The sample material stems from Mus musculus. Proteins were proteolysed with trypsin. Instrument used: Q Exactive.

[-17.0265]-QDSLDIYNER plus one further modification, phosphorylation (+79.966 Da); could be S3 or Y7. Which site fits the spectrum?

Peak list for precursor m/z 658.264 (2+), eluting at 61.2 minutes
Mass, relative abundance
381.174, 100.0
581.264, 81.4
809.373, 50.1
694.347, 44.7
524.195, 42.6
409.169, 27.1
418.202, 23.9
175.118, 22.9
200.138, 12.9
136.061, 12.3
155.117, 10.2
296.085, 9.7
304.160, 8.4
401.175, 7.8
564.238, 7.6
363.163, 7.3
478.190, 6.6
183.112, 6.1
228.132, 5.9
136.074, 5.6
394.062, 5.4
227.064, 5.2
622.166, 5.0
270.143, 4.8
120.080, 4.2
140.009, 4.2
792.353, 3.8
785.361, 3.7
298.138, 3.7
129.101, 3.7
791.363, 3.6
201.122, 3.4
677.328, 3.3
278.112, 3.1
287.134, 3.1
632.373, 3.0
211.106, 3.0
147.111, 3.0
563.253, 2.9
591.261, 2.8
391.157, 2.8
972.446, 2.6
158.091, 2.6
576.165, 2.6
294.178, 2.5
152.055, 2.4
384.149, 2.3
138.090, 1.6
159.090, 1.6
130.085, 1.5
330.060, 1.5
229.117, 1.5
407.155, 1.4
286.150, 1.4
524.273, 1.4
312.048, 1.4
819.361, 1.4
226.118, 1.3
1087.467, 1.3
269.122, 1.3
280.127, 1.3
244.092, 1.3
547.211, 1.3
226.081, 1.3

Placement on S3 fits y4 at 581.264, y5 at 694.347 and y6 at 809.373; placement on Y7 does not. [-17.0265]-QDS[+79.9663]LDIYNER, modified at S3.

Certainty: 99%
Ion assignments: 136.074 Y immonium, 158.091 y1-NH3, 175.118 y1, 201.122 internal LD-CO, 226.081 internal NE-H2O, 227.064 b2, 229.117 internal LD, 244.092 internal NE, 278.112 internal YN, 286.150 y2-H2O, 287.134 y2-NH3, 296.085 b3-H3PO4, 304.160 y2, 394.062 b3, 401.175 y3-NH3, 407.155 internal YNE, 409.169 b4-H3PO4, 418.202 y3, 524.195 b5-H3PO4, 563.253 y4-H2O, 564.238 y4-NH3, 581.264 y4, 622.166 b5, 694.347 y5, 791.363 y6-H2O, 792.353 y6-NH3, 809.373 y6